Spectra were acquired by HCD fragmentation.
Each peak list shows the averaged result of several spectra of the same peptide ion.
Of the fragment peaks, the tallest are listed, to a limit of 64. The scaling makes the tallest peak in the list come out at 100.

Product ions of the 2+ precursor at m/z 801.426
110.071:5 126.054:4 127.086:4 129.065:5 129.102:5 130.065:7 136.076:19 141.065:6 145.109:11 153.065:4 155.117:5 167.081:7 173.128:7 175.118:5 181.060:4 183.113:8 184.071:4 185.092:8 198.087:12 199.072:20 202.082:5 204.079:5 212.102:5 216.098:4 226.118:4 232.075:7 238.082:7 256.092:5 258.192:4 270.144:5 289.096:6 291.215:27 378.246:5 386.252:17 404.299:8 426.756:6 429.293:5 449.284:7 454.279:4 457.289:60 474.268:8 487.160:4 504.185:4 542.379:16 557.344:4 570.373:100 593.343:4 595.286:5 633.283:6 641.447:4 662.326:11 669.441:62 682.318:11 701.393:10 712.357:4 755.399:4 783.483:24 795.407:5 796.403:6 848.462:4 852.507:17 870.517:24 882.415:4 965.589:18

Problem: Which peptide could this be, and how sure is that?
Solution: [+144.1021]-LQALVNSLC[+57.0215]AGQSP
Match probability: 99%

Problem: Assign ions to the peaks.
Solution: int(AG) 129.065; whole tag 145.109; int(NS-18) 184.071; y2-18 185.092; int(QS-18) 198.087; int(NS) 202.082; int(C[+57.0215]A-28) 204.079; int(QS) 216.098; int(C[+57.0215]A) 232.075; b1 258.192; int(C[+57.0215]AG) 289.096; b2 386.252; a3 429.293; b3 457.289; a4 542.379; b4 570.373; a5 641.447; b5 669.441; b6 783.483; b7-18 852.507; b7 870.517; b8-18 965.589

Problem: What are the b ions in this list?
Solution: b1, b2, b3, b4, b5, b6 and b7.

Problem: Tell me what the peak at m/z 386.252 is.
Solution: The peak at m/z 386.252 belongs to b2, i.e. the first 2 residues (LQ), charge 1+.